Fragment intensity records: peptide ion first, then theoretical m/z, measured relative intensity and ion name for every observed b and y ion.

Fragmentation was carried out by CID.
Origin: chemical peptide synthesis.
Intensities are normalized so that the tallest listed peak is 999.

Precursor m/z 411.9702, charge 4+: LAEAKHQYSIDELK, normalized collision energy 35
(130.602 39) y(2)(2+)
(147.113 53) y(1)
(185.128 145) b(2)
(217.459 13) b(6)(3+)
(252.637 118) y(4)(2+)
(260.197 315) y(2)
(309.179 118) y(5)(2+)
(314.171 131) b(3)
(325.685 39) b(6)(2+)
(343.510 237) b(9)(3+)
(352.695 26) y(6)(2+)
(381.205 66) b(10)(3+)
(385.208 105) b(4)
(389.239 210) y(3)
(419.547 223) b(11)(3+)
(434.227 26) y(7)(2+)
(444.570 184) y(11)(3+)
(462.561 223) b(12)(3+)
(471.246 53) b(8)(2+)
(487.584 210) y(12)(3+)
(498.256 53) y(8)(2+)
(504.266 907) y(4)
(511.263 999) y(13)(3+)
(513.303 53) b(5)
(514.762 697) b(9)(2+)
(566.785 26) y(9)(2+)
(571.304 197) b(10)(2+)
(617.350 158) y(5)
(628.817 289) b(11)(2+)
(630.833 13) y(10)(2+)
(666.351 26) y(11)(2+)
(693.338 53) b(12)(2+)
(704.383 105) y(6)

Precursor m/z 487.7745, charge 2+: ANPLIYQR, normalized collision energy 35
(175.119 90) y(1)
(186.087 80) b(2)
(283.140 10) b(3)
(303.178 40) y(2)
(346.708 20) y(5)(2+)
(395.235 999) y(6)(2+)
(396.224 370) b(4)
(452.256 30) y(7)(2+)
(466.241 300) y(3)
(509.308 90) b(5)
(579.325 110) y(4)
(672.372 20) b(6)
(692.409 30) y(5)
(789.462 280) y(6)
(800.430 20) b(7)

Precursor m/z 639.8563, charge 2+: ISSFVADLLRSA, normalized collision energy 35
(201.123 30) b(2)
(288.155 20) b(3)
(333.188 420) y(3)
(435.224 40) b(4)
(446.272 320) y(4)
(534.292 340) b(5)
(539.798 40) y(10)(2+)
(551.816 999) b(10)(2+)
(559.356 180) y(5)
(595.332 180) b(11)(2+)
(605.329 100) b(6)
(674.383 410) y(6)
(720.356 100) b(7)
(745.420 899) y(7)
(833.440 160) b(8)
(844.489 350) y(8)
(946.524 240) b(9)
(991.557 110) y(9)
(1078.589 200) y(10)
(1102.625 320) b(10)
(1165.621 50) y(11)

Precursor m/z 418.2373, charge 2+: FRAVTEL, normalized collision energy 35
(132.102 190) y(1)
(261.145 70) y(2)
(288.169 40) b(5)(2+)
(304.177 90) b(2)
(344.703 40) y(6)(2+)
(352.690 250) b(6)(2+)
(362.192 330) y(3)
(375.214 40) b(3)
(461.261 10) y(4)
(474.282 410) b(4)
(532.298 50) y(5)
(575.330 250) b(5)
(688.399 10) y(6)
(704.373 999) b(6)

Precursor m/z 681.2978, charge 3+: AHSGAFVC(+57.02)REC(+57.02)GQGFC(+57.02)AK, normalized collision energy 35
(209.103 60) b(2)
(296.135 20) b(3)
(378.181 10) y(3)
(424.194 20) b(5)
(525.249 10) y(4)
(558.256 10) b(10)(2+)
(571.262 10) b(6)
(582.270 20) y(5)
(606.766 739) y(10)(2+)
(638.271 10) b(11)(2+)
(730.812 10) b(13)(2+)
(736.316 40) y(12)(2+)
(767.350 10) y(7)
(809.850 80) y(13)(2+)
(832.856 10) b(15)(2+)
(845.368 30) y(14)(2+)
(873.879 629) y(15)(2+)
(912.872 20) b(16)(2+)
(917.395 999) y(16)(2+)
(927.381 20) y(8)
(948.390 30) b(17)(2+)

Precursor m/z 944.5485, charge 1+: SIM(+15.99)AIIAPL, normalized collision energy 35
(419.196 30) b(4)
(532.280 100) b(5)
(645.364 200) b(6)
(716.401 999) b(7)
(813.454 20) b(8)

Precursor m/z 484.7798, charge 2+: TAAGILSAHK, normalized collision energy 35
(147.113 20) y(1)
(173.092 170) b(2)
(244.129 110) b(3)
(284.172 30) y(2)
(301.151 70) b(4)
(334.708 20) y(6)(2+)
(355.209 70) y(3)
(363.219 60) y(7)(2+)
(398.737 999) y(8)(2+)
(411.727 20) b(9)(2+)
(414.235 170) b(5)
(434.256 90) y(9)(2+)
(442.241 300) y(4)
(527.319 50) b(6)
(555.325 519) y(5)
(668.409 100) y(6)
(725.430 320) y(7)
(796.468 420) y(8)
(822.447 90) b(9)